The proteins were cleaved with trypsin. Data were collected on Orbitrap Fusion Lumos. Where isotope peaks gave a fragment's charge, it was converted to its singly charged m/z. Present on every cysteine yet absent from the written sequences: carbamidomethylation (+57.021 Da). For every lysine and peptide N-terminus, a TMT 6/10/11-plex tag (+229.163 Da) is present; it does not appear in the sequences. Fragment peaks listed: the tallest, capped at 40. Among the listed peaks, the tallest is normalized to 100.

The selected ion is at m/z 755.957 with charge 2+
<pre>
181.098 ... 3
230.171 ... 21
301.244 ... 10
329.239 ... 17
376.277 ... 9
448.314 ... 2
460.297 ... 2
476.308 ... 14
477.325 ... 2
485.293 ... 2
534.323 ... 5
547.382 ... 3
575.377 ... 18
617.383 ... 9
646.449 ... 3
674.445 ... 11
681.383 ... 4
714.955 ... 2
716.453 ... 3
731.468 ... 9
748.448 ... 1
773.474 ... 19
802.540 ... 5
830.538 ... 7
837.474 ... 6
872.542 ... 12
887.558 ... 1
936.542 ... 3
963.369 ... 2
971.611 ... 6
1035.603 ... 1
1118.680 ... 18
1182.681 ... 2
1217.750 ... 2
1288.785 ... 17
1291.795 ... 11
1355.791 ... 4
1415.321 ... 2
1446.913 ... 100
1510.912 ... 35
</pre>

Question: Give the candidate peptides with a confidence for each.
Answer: VFVVGVGM(ox)TK - firm, 99%

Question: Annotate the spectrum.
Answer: 376.277 y1, 477.325 y2, 681.383 y4, 837.474 y6, 936.542 y7, 1035.603 y8, 1182.681 y9, 329.239 b1, 476.308 b2, 575.377 b3, 674.445 b4, 731.468 b5, 830.538 b6, 887.558 b7, 460.297 y2-NH3, 617.383 y4-CH4SO, 716.453 y5-CH4SO, 773.474 y6-CH4SO, 872.542 y7-CH4SO, 971.611 y8-CH4SO, 1118.680 y9-CH4SO, 301.244 a1, 448.314 a2, 547.382 a3, 646.449 a4, 802.540 a6, 1510.912 parent, 230.171 cleaved tag

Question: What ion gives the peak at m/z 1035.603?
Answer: The ion y8 accounts for m/z 1035.603: the last 8 residues (VVGVGMTK), charge 1+.

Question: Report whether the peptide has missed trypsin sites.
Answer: There are none.